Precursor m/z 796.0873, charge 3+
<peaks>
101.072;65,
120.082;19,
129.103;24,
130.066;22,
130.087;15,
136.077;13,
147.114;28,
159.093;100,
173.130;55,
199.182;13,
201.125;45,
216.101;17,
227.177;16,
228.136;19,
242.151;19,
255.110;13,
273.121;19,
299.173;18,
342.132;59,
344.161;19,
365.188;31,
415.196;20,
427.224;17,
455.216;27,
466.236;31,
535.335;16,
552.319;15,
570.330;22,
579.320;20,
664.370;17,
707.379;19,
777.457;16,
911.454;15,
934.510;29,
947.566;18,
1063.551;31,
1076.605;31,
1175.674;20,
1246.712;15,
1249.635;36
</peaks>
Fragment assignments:
147.114 → y1
365.188 → y3
466.236 → y4
579.320 → y5
707.379 → y6
934.510 → y8
1063.551 → y9
1249.635 → y10
201.125 → b2
570.330 → b6
911.454 → b9
129.103 → y1-H2O
130.087 → y1-NH3
552.319 → b6-H2O
173.130 → a2
199.182 → II-CO internal
227.177 → II internal
228.136 → IN internal
242.151 → LQ internal
299.173 → INA internal
342.132 → PED internal
455.216 → PEDI internal
101.072 → imm Q
159.093 → imm W
ID: TVINAAPEDIIWENLQLTSMK 0.99
Theoretical neutral mass: 2385.2250 Da
Share of listed intensity explained: 72%
Bonds covered: 11 of 20
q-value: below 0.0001
Organism: Candida albicans
Probable second peptide in the scan: GSQAAVEAVIEFLQK/2 at m/z 795.44, with b3 273.121, b4 344.161, b5 415.196, y5 664.370, y6 777.457, y8 947.566, y9 1076.605, y10 1175.674, y11 1246.712

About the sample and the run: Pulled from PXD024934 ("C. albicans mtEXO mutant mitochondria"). The origin of the sample is Candida albicans. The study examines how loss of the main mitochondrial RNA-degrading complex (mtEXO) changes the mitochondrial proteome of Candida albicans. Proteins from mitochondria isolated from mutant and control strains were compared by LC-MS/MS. Sample details: material: isolated mitochondria; extract: FASP trypsin digest. The protease here was trypsin. These are HCD spectra acquired on LTQ Orbitrap Elite.